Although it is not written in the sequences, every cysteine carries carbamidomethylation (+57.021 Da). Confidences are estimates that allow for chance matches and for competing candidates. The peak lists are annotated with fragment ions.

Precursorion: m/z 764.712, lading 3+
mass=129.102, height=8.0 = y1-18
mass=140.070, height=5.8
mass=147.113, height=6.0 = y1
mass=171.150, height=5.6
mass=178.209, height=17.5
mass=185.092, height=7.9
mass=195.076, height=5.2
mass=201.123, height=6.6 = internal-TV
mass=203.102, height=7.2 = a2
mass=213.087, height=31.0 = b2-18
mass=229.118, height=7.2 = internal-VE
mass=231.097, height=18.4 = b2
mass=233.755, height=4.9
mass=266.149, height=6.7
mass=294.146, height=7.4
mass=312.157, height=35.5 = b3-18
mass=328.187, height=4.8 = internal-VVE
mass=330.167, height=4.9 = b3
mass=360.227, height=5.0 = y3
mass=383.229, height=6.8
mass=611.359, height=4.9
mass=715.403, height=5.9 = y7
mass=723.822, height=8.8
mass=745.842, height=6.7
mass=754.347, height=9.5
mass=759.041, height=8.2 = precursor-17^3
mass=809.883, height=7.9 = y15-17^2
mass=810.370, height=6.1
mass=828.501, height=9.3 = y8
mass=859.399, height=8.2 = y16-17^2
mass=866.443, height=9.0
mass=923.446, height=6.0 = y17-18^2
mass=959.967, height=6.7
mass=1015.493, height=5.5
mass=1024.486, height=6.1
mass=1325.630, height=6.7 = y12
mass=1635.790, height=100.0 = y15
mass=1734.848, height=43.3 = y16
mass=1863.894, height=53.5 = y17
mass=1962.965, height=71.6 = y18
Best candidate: ETVVEVPNVTWGDIGGLQNVK + a calcium ion in place of two protons (+37.947 Da) (site open)
Confidence in the match: very likely, 90%

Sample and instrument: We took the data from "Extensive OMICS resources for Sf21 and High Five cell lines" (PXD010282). Species in the dataset: Spodoptera frugiperda and Trichoplusia ni. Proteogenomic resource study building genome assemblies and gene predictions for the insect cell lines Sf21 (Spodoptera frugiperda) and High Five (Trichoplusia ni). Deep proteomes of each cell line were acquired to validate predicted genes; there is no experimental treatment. Digested with trypsin. Charge deconvolution was applied to those fragments whose charge was readable.